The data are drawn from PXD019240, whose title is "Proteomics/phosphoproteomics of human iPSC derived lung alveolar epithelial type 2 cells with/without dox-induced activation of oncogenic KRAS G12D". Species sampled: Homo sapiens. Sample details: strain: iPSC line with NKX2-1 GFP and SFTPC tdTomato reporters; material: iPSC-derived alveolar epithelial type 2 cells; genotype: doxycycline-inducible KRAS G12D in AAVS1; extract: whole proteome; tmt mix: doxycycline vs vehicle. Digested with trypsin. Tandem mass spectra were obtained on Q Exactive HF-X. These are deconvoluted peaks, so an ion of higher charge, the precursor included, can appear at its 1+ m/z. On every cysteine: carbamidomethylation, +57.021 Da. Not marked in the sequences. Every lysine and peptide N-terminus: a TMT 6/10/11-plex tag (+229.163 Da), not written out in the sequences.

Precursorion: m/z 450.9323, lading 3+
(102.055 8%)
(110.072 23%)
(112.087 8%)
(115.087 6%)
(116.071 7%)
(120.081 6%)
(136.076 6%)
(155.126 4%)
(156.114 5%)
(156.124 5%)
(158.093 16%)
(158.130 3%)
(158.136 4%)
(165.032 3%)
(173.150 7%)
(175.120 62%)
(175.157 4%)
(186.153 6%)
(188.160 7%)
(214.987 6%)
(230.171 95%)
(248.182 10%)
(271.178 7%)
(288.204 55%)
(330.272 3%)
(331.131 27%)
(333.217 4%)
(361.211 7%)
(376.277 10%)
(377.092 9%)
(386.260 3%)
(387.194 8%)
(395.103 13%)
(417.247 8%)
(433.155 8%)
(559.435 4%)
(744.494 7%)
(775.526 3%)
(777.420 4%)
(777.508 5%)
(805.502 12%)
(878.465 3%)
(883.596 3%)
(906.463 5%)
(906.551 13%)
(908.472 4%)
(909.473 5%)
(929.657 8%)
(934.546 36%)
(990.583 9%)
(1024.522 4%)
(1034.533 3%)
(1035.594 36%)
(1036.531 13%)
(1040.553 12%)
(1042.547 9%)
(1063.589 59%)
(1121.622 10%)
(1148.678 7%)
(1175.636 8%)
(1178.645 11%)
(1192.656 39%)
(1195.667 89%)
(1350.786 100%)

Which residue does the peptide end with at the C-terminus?
It is arginine (R).

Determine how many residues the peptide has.
Number of residues: 7.

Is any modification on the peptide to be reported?
Nope.

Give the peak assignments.
- prec, 1350.79
- tag ion, 230.17
- y1, 175.12
- b5, 1063.59
- y2, 288.20
- b4, 934.55
- a5, 1035.59
- y1-NH3, 158.09
- a4, 906.55
- b3, 805.50
- y6, 990.58
- immonium R-NH3, 112.09
- y3, 417.25
- immonium E, 102.06
- y2-NH3, 271.18
- b1, 361.21
- a3, 777.51
- a1, 333.22

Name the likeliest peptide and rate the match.
MSKEELR
Assignment confidence: 0.95

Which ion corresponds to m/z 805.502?
m/z 805.502 represents b3, namely the first 3 residues (MSK), charge 1+.

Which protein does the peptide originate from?
3'-5' exoribonuclease 1 (ERI1, Q8IV48), residues 79 to 85.

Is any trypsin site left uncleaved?
It contains 1, located after K3.